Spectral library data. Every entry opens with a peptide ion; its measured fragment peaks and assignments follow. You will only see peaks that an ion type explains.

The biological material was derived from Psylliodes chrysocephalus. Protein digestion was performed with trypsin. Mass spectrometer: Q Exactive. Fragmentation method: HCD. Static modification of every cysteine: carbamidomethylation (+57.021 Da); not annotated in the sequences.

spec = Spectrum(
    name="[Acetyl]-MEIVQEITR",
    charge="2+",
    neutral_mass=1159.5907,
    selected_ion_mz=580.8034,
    masses=np.array([86.097, 745.421, 303.101, 646.354, 174.058, 102.055, 146.063, 858.505, 416.184, 518.294, 215.139, 276.167, 175.119, 987.545, 104.053, 868.413, 389.251, 243.134, 388.190, 228.134, 84.045, 629.328, 200.140, 197.127, 187.144, 628.345, 357.176, 626.288, 515.252]),
    heights=np.array([100, 75, 67, 62, 43, 32, 25, 24, 23, 19, 15, 15, 13, 12, 11, 11, 10, 10, 9, 8, 7, 7, 6, 6, 6, 5, 5, 5, 5]),
    assignment=["Imm-L/I", "y6", "b2", "y5", "b1", "Imm-E", "a1", "y7", "b3", "y4", "internal-IT", "y2", "y1", "y8", "Imm-M", "b7-NH3", "y3", "internal-EI", "a3", "internal-VQ", "Imm-E-H2O", "y5-NH3", "internal-VQ-CO", "internal-IT-H2O", "internal-IT-CO", "y5-H2O", "internal-VQE", "b5-NH3", "b4"]
)
Confidence: very strong, 99%

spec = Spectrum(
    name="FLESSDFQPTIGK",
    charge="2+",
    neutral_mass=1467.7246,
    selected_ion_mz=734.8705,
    masses=np.array([233.165, 120.081, 515.319, 261.160, 1208.579, 1079.537, 204.134, 992.506, 129.103, 790.447, 390.203, 243.133, 317.218, 905.472, 1190.564, 147.113, 626.355, 276.133, 215.139, 497.311, 171.112, 199.071, 143.118, 418.267, 217.082, 130.086, 186.124]),
    heights=np.array([100, 61, 58, 48, 30, 27, 22, 12, 12, 11, 10, 8, 8, 7, 7, 6, 6, 5, 5, 5, 4, 3, 3, 3, 3, 3, 3]),
    assignment=["a2", "Imm-F", "y5", "b2", "y11", "y10", "y2", "y9", "y1-H2O", "y7", "b3", "internal-LE", "y3", "y8", "y11-H2O", "y1", "y6-NH3", "internal-FQ", "internal-TI", "y5-H2O", "internal-IG", "internal-ES-H2O", "internal-IG-CO", "y4", "internal-ES", "y1-NH3", "y2-H2O"]
)
Confidence: very strong, 99%

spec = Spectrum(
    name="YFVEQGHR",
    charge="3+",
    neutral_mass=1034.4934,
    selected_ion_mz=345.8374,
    masses=np.array([136.076, 120.081, 219.149, 626.301, 497.258, 72.081, 283.144, 304.648, 175.119, 369.200, 363.188, 201.124, 229.118, 247.143, 110.072, 608.284, 480.230, 312.177, 101.071, 725.365, 436.722, 240.619, 102.055, 84.045, 311.137, 313.653, 354.673]),
    heights=np.array([100, 47, 30, 29, 22, 17, 17, 15, 14, 11, 11, 9, 6, 5, 5, 5, 3, 3, 3, 3, 3, 2, 2, 2, 2, 2, 1]),
    assignment=["Imm-Y", "Imm-F", "internal-FV-CO", "y5", "y4", "Imm-V", "a2", "y5-H2O++", "y1", "y3", "y6++", "internal-VE-CO", "internal-VE", "internal-FV", "Imm-H", "y5-H2O", "y4-NH3", "y2", "Imm-Q", "y6", "y7++", "y4-NH3++", "Imm-E", "Imm-E-H2O", "b2", "y5++", "y6-NH3++"]
)
Confidence: very strong, 99%

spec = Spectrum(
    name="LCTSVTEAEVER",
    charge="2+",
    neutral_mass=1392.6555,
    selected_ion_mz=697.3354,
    masses=np.array([1120.548, 833.400, 274.122, 1019.505, 932.469, 603.309, 246.128, 732.353, 175.119, 551.772, 444.191, 375.171, 403.230, 532.272, 183.112, 262.086, 1280.584, 133.043, 201.123, 234.090, 304.160, 1102.539, 640.789, 586.279]),
    heights=np.array([100, 82, 66, 42, 28, 22, 21, 20, 17, 14, 12, 10, 9, 8, 7, 7, 7, 6, 5, 5, 4, 4, 4, 3]),
    assignment=["y10", "y7", "b2", "y9", "y8", "y5", "a2", "y6", "y1", "y10-H2O++", "b4-H2O", "b3", "y3", "y4", "internal-VT-H2O", "internal-CT", "y11", "Imm-C(cam)", "internal-VT", "internal-CT-CO", "y2", "y10-H2O", "y11++", "y5-NH3"]
)
Confidence: very strong, 99%

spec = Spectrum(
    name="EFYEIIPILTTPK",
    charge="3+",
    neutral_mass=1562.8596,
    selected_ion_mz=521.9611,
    masses=np.array([769.482, 385.245, 136.076, 293.113, 559.345, 183.149, 569.224, 244.166, 211.144, 422.171, 551.212, 672.429, 120.081, 440.180, 277.118, 446.259, 682.307, 406.199, 345.216, 324.229, 249.123, 243.134, 147.113, 526.323, 129.102, 226.155, 654.313, 215.139, 664.298, 265.119, 259.107, 541.232, 199.181, 130.086, 197.129, 541.331, 187.144, 553.263, 227.176, 751.473, 425.274]),
    heights=np.array([100, 86, 68, 67, 60, 58, 53, 45, 31, 29, 25, 22, 22, 20, 19, 19, 18, 18, 14, 14, 11, 11, 11, 11, 10, 9, 9, 8, 8, 6, 6, 4, 4, 3, 3, 3, 3, 3, 3, 2, 2]),
    assignment=["y7", "y7++", "Imm-Y", "internal-YE", "y5", "internal-IP-CO", "b4", "y2", "internal-IP", "b3-H2O", "b4-H2O", "y6", "Imm-F", "b3", "b2", "y4", "b5", "internal-YEI", "y3", "internal-IIP", "a2", "internal-EI", "y1", "internal-PILTT", "y1-H2O", "y2-H2O", "a5", "internal-LT", "b5-H2O", "internal-YE-CO", "b2-H2O", "a4", "internal-II-CO", "y1-NH3", "internal-LT-H2O", "y5-H2O", "internal-LT-CO", "internal-FYEI", "internal-II", "y7-H2O", "internal-PILT"]
)
Confidence: very strong, 99%

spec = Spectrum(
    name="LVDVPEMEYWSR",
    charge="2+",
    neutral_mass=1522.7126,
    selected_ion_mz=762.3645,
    masses=np.array([1097.472, 328.186, 185.165, 213.160, 1311.569, 549.240, 399.260, 187.108, 871.376, 175.119, 1196.534, 611.291, 1000.418, 227.103, 427.253, 740.335, 215.102, 448.229, 314.171, 199.107, 487.184, 136.076, 262.151, 650.246, 1079.461]),
    heights=np.array([100, 82, 33, 25, 22, 16, 15, 13, 10, 8, 6, 6, 5, 5, 4, 3, 3, 3, 3, 2, 2, 2, 2, 2, 1]),
    assignment=["y8", "b3", "a2", "b2", "y10", "y8++", "a4", "internal-VD-CO", "y6", "y1", "y9", "y4", "y7", "internal-PE", "b4", "y5", "internal-VD", "y3", "internal-VDV", "internal-PE-CO", "internal-PEME", "Imm-Y", "y2", "internal-PEMEY", "y8-H2O"]
)
Confidence: very strong, 99%